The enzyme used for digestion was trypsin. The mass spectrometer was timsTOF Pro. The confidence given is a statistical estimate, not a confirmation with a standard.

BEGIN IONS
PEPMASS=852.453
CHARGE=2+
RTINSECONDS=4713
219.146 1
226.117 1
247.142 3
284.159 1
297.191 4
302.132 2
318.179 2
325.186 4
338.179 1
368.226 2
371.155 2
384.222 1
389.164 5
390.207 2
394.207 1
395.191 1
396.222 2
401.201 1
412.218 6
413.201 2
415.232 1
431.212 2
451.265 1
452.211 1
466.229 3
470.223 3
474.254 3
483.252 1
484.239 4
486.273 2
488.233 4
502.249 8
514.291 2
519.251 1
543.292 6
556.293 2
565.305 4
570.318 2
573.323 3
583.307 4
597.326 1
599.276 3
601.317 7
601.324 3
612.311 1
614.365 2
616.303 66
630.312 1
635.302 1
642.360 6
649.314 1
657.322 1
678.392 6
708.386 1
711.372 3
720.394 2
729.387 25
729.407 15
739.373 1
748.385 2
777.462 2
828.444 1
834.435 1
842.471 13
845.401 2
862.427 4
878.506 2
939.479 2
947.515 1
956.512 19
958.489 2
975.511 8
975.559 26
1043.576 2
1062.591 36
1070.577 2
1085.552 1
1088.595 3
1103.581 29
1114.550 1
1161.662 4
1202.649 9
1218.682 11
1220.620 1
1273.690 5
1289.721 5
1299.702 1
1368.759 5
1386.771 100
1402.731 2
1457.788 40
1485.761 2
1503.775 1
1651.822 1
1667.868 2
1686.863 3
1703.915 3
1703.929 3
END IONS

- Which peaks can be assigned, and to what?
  {"390.207": "y3 +QSR", "519.251": "y4 +E", "616.303": "y5 +P", "729.387": "y6 +L", "842.471": "y7 +L", "956.512": "y8 +N", "1103.581": "y9 +F", "1202.649": "y10 +V", "1273.690": "y11 +A", "1402.731": "y12 +E", "1503.775": "y13 +T", "431.212": "b4", "502.249": "b5 +A", "601.317": "b6 +V", "748.385": "b7 +F", "862.427": "b8 +N", "975.511": "b9 +L", "1088.595": "b10 +L", "599.276": "y5-17", "711.372": "y6-18", "939.479": "y8-17", "543.292": "y9-18^2+", "1485.761": "y13-18", "284.159": "b3-18", "413.201": "b4-18", "484.239": "b5-18", "583.307": "b6-18", "845.401": "b8-17", "958.489": "b9-17", "1070.577": "b10-18", "474.254": "a5", "573.323": "a6", "720.394": "a7", "834.435": "a8", "947.515": "a9", "302.132": "int TEA", "389.164": "int STEA", "401.201": "int TEAV"}

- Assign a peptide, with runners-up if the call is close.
  LSTEAVFNLLPEQSR
How sure: 0.99
Likely interfering peptide: VFAPAGVSPTVLNLYR/2 at m/z 852.48, with b2 247.142, b3 318.179, y2 338.179, b4 415.232, y3 451.265, b5 486.273, y4 565.305, b7 642.360, y5 678.392, y6 777.462, y7 878.506, y8 975.559, y9 1062.591, y10 1161.662, y11 1218.682, y12 1289.721, y13 1386.771